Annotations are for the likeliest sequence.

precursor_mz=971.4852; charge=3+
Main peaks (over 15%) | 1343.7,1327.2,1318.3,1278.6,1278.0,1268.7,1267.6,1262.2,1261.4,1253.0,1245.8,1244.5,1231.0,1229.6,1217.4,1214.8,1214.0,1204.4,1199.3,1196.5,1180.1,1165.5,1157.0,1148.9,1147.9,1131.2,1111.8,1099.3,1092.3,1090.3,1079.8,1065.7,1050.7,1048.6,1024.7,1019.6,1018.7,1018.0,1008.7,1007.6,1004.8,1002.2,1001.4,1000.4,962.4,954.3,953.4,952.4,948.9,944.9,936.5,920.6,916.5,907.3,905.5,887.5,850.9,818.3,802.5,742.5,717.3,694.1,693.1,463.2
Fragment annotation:
- y4, 463.2
- y8, 952.4
- y9, 1065.7
- y18++, 1004.8
- y22++, 1214.0
- y24++, 1278.0
- b7, 717.3
- b8, 818.3
- b9, 905.5
- b10, 1018.7
- b12, 1214.8
- b14++, 693.1
- b15++, 742.5
- b20++, 1024.7
- b24++, 1261.4
Rank 1: NLMGAMVTSIPVVAVYSNLSC[+57.0215]EIAMNK (prob. 90%)
PTMs: carbamidomethylation on C21
Mass error: +0.8 ppm
Backbone bonds with an ion: 14 of 26
Stretches of unproven order: N1-M3, G4-A5, M6-V7, P11-V12, V13-A14, Y16-N18, C21-I23, M25-K27

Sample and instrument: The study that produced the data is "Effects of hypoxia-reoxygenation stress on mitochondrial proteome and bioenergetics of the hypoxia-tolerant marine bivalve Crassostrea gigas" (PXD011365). In terms of species, the sample is from Magallana gigas. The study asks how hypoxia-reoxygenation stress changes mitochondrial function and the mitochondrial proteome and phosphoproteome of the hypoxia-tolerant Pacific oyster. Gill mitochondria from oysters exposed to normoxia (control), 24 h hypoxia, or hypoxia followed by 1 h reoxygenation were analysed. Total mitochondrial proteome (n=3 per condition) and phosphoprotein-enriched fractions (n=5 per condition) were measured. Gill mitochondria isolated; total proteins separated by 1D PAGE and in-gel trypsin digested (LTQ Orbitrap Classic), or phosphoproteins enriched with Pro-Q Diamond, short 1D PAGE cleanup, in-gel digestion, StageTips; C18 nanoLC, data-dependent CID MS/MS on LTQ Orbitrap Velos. Conditions of this sample: material: gill mitochondria; extract: phosphoprotein-enriched mitochondrial proteins. Digested with trypsin. Fragments were measured at unit resolution, so match them within 0.5 m/z.